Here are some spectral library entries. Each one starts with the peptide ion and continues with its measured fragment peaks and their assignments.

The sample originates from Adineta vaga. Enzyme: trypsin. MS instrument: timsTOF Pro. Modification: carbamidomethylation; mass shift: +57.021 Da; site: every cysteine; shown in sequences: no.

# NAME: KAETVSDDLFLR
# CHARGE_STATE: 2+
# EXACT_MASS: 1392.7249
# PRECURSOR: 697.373
| Ion m/z | Abundance | label |
| ---: | ---: | ---: |
| 329.184 | 13 | b3 |
| 501.302 | 38 | a5 |
| 511.289 | 15 | b5-H2O |
| 529.300 | 32 | b5 |
| 548.357 | 59 | y4 |
| 553.819 | 19 |  |
| 618.333 | 11 |  |
| 640.317 | 15 |  |
| 663.384 | 49 | y5 |
| 675.361 | 11 |  |
| 679.853 | 15 |  |
| 731.355 | 18 | b7 |
| 778.409 | 31 | y6 |
| 846.390 | 16 | b8 |
| 865.443 | 139 | y7 |
| 959.472 | 11 | b9 |
| 964.512 | 52 | y8 |
| 1014.541 | 10 |  |
| 1065.556 | 75 | y9 |
| 1143.569 | 18 |  |
| 1194.602 | 79 | y10 |
| 1265.642 | 56 | y11 |
| 1349.707 | 19 |  |
| 1375.728 | 90 |  |
| 1393.734 | 999 | precursor |
| 1685.924 | 35 |  |
| 1685.938 | 20 |  |
| 3485.182 | 21 |  |
| 3766.067 | 10 |  |
| 4882.576 | 177 |  |
| 5000.000 | 62 |  |
$$$$
Confidence: 99%

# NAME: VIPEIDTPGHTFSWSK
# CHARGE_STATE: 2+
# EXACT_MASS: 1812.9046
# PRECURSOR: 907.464
| Ion m/z | Abundance | label |
| ---: | ---: | ---: |
| 340.187 | 20 | int IPE |
| 392.200 | 55 |  |
| 455.214 | 90 | int PEID |
| 505.279 | 20 |  |
| 507.258 | 28 | y4 |
| 537.270 | 27 |  |
| 556.266 | 34 | int PEIDT |
| 575.297 | 20 |  |
| 606.332 | 44 |  |
| 620.254 | 15 |  |
| 630.283 | 22 |  |
| 648.813 | 14 |  |
| 654.315 | 17 |  |
| 654.333 | 38 | y5 |
| 661.348 | 15 |  |
| 685.304 | 17 |  |
| 685.323 | 15 |  |
| 694.354 | 17 |  |
| 706.403 | 23 |  |
| 714.878 | 22 |  |
| 719.828 | 14 |  |
| 728.330 | 15 |  |
| 741.383 | 16 |  |
| 743.858 | 18 | y13-H2O++ |
| 753.357 | 35 |  |
| 755.382 | 27 | y6 |
| 776.045 | 14 |  |
| 779.872 | 27 |  |
| 784.377 | 16 |  |
| 792.381 | 39 | y14-H2O++ |
| 792.882 | 48 | y14-NH3++ |
| 793.436 | 19 |  |
| 898.399 | 15 |  |
| 898.447 | 39 | precursor-H2O++ |
| 909.444 | 86 |  |
| 952.464 | 17 |  |
| 959.490 | 35 |  |
| 1043.609 | 14 |  |
| 1046.502 | 106 | y9 |
| 1072.581 | 21 |  |
| 1148.572 | 20 |  |
| 1188.531 | 26 |  |
| 1262.578 | 58 | y11 |
| 1375.666 | 46 | y12 |
| 1375.674 | 23 |  |
| 1387.616 | 37 |  |
| 1536.754 | 34 |  |
| 1556.734 | 40 |  |
| 1587.791 | 37 |  |
| 1601.765 | 999 | y14 |
| 1700.784 | 15 |  |
| 1714.846 | 57 | y15 |
| 1770.830 | 35 |  |
| 1794.864 | 41 |  |
| 1794.950 | 49 |  |
| 1811.988 | 47 |  |
| 1812.911 | 686 |  |
| 1813.828 | 106 |  |
| 1815.777 | 48 |  |
| 2720.521 | 23 |  |
| 2727.756 | 14 |  |
| 3530.783 | 67 |  |
| 4535.954 | 59 |  |
| 5000.000 | 86 |  |
$$$$
Confidence: 99%